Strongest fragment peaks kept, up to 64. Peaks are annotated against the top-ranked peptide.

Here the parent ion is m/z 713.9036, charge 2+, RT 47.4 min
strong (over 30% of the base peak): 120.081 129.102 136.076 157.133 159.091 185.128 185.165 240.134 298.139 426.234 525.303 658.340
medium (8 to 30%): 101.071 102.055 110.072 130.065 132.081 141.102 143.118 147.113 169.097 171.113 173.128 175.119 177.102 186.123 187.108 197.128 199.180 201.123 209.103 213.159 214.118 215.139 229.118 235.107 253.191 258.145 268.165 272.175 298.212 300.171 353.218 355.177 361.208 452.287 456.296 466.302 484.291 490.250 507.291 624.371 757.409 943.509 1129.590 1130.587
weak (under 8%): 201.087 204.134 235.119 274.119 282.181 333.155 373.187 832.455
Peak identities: 361.208 y3 +KVD, 490.250 y4 +E, 658.340 y6 +PA, 757.409 y7 +V, 943.509 y9 +SV, 1129.590 y10 +W, 185.128 b2 +LA, 298.212 b3 +L, 484.291 b4 +W, 157.133 a2, 456.296 a4, 268.165 int. VPA, 298.139 int. PAE, 355.177 int. WSV-H2O, 373.187 int. WSV, 426.234 int. PAEK, 525.303 int. PAEKV, 102.055 immonium E, 159.091 immonium W, 1130.587 y10+i
Hits:
1. LALWSVVPAEKVD (0.99)
Modifications: none
Calculated monoisotopic mass: 1425.7868 Da
Error: +4.1 ppm
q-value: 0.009
Precursor neutral mass: 1425.793 Da
Specificity: one end was not made by the enzyme
Stretches of unproven order: L1-A2, S5-V6, P8-A9, K11-D13

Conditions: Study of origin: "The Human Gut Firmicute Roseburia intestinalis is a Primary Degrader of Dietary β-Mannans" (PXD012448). Material from Roseburia intestinalis L1-82 was analysed. Conditions of this sample: strain: L1-82; genome: PRJNA30005; medium: YCFA with 0.5% acetylated galactoglucomannan; time: mid-exponential phase. Digestion of the proteins employed trypsin. Tandem mass spectra were obtained on Q Exactive by means of HCD fragmentation.